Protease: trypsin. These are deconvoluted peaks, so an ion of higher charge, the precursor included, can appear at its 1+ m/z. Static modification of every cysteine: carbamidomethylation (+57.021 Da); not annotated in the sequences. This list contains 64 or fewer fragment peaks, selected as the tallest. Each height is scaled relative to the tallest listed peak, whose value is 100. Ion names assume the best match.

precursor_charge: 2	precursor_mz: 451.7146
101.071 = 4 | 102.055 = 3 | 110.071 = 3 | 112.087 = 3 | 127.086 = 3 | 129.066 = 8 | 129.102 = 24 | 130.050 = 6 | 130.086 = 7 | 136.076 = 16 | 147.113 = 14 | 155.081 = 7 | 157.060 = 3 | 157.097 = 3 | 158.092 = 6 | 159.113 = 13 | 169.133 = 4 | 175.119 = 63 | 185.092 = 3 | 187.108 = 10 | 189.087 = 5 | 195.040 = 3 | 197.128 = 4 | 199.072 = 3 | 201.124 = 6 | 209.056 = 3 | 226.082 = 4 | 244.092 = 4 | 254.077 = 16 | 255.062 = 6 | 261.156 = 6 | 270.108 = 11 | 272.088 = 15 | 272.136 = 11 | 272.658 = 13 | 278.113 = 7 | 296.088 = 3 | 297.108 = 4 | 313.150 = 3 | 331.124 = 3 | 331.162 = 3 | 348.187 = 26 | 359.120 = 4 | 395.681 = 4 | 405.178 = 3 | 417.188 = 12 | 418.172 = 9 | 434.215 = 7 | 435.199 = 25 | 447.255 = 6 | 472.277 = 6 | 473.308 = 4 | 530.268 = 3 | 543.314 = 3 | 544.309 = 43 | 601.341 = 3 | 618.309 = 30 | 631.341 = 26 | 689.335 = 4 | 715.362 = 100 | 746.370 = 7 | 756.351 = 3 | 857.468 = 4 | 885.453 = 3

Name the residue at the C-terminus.
Residue: lysine (K).

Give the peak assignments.
  147.113 y1 +K
  261.156 y2 +N
  348.187 y3 +S
  447.255 y4 +V
  544.309 y5 +P
  272.658 y5++
  631.341 y6 +S
  746.370 y7 +D
  157.060 b1 +[Acetyl]-N
  272.088 b2 +D
  359.120 b3 +S
  129.102 y1-H2O
  130.086 y1-NH3
  331.162 y3-NH3
  254.077 b2-H2O
  255.062 b2-NH3
  129.066 a1
  244.092 a2
  331.124 a3

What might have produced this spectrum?
[Acetyl]-NDSPVSNK [85%]

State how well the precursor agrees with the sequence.
Referenced to the computed m/z of 451.7143, the error is +0.6 ppm.

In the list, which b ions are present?
b1, b2 and b3.

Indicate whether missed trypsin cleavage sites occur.
Missed cleavages: none.